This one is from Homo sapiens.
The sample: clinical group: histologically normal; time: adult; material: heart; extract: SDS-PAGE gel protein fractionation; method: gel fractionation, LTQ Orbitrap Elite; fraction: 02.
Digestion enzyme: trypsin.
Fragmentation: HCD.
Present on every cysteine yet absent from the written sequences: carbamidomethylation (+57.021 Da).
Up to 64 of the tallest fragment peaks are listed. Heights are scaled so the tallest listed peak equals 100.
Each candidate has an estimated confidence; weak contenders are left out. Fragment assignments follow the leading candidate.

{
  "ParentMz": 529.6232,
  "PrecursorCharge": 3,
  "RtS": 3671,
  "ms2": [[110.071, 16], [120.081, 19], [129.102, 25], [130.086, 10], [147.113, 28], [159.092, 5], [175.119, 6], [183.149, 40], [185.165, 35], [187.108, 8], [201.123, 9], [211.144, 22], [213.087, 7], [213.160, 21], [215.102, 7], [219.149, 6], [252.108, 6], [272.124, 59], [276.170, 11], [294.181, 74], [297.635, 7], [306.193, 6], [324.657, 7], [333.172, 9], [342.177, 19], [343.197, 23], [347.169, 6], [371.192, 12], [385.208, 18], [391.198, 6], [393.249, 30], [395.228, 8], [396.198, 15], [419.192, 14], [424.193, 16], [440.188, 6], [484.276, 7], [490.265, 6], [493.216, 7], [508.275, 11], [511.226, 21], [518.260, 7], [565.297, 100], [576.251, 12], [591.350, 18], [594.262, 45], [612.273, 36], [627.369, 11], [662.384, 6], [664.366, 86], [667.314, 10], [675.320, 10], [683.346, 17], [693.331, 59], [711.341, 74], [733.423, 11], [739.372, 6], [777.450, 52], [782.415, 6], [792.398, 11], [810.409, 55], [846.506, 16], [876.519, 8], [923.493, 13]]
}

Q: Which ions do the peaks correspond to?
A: 565.297: y5 | 664.366: y6 | 294.181: y2 | 711.341: b7 | 272.124: int. VGD | 693.331: b7-H2O | 810.409: b8 | 777.450: y7 | 594.262: b6-H2O | 612.273: b6 | 185.165: int. VL-CO | 393.249: y3 | 147.113: y1 | 129.102: y1-H2O | 511.226: b5 | 213.160: int. VL | 120.081: imm. F | 385.208: int. LVGD | 683.346: a7 | 424.193: b4 | 110.071: imm. H | 396.198: a4 | 419.192: int. GDVF | 923.493: b9 | 371.192: int. VGDV | 508.275: y4 | 792.398: b8-H2O | 276.170: y2-H2O | 130.086: y1-NH3 | 201.123: int. TV | 187.108: int. DV-CO | 876.519: y8 | 215.102: int. DV | 493.216: b5-H2O | 297.635: b6-H2O 2+ | 490.265: y4-H2O | 347.169: b7-H2O 2+ | 782.415: a8 | 440.188: int. TNHS | 252.108: int. NH

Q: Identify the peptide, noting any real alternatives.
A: ATNHSTVVLVGDVFK - 0.99

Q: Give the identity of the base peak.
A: The signal at m/z 565.297 is annotated y5: the last 5 residues (GDVFK), charge 1+.

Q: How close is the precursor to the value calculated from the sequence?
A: The deviation from the calculated m/z of 529.6227 is +0.9 ppm.

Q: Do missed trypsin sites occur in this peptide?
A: No missed cleavages.